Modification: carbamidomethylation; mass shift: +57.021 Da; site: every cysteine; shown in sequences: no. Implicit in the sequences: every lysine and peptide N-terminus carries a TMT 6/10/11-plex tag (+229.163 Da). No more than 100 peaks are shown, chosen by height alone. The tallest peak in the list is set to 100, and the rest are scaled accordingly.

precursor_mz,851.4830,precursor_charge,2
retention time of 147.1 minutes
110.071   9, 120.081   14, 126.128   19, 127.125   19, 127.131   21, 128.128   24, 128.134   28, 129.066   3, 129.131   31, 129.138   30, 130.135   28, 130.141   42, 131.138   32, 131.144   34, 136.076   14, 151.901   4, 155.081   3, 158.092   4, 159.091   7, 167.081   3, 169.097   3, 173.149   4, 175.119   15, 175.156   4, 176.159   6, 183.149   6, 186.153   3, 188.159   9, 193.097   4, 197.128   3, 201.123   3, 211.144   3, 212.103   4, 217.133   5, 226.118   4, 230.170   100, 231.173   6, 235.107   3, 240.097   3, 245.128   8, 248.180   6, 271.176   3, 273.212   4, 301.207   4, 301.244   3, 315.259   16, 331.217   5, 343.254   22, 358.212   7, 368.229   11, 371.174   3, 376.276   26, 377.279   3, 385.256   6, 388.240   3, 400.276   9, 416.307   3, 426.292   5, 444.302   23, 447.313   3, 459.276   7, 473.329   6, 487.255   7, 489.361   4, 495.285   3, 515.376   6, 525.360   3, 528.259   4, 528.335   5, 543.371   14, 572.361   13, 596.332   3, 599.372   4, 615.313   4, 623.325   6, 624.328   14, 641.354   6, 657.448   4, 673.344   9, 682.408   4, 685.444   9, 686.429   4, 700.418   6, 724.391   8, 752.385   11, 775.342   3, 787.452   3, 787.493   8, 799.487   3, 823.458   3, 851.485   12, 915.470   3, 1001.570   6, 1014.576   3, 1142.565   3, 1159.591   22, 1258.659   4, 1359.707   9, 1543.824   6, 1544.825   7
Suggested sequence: ITVPFLEQCPIR
Match probability: 99%
Formula: C75[13C]4H129N18[15N]O20S
Calculated monoisotopic mass: 1700.9487 Da
Mass error: +1.6 ppm
Matched intensity: 66%
Bonds covered: 7 of 11
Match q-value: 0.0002
Observed mass: 1700.951 Da
Stretches of unproven order: P4-F5, L6-E7, Q8-C9, P10-I11
Identified fragments:
120.081 Imm-F
126.128 reporter ion
127.125 reporter ion
127.131 reporter ion
128.128 reporter ion
128.134 reporter ion
129.131 reporter ion
129.138 reporter ion
130.135 reporter ion
130.141 reporter ion
131.138 reporter ion
131.144 reporter ion
158.092 y1-NH3
175.119 y1
230.170 cleaved tag
231.173 cleaved tag M+1
271.176 y2-NH3
315.259 a1
343.254 b1
358.212 int. PFL
368.229 y3-NH3
371.174 int. CPI
385.256 y3
416.307 a2
426.292 b2-H2O
444.302 b2
487.255 int. PFLE
515.376 a3
525.360 b3-H2O
528.259 y4-NH3
543.371 b3
615.313 int. PFLEQ
673.344 y5
775.342 int. PFLEQC
787.493 b5
851.485 precursor++
915.470 y7
1142.565 y9-NH3
1159.591 y9
1258.659 y10
1359.707 y11

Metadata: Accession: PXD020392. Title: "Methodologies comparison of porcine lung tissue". Derived from Sus scrofa domesticus. The sample: material: lung tissue; tmt mix: control and hydrogen sulfide inhalation lung samples; fraction: fraction 4. The protease used was trypsin. Mass spectrometer Orbitrap Fusion Lumos, fragmentation HCD.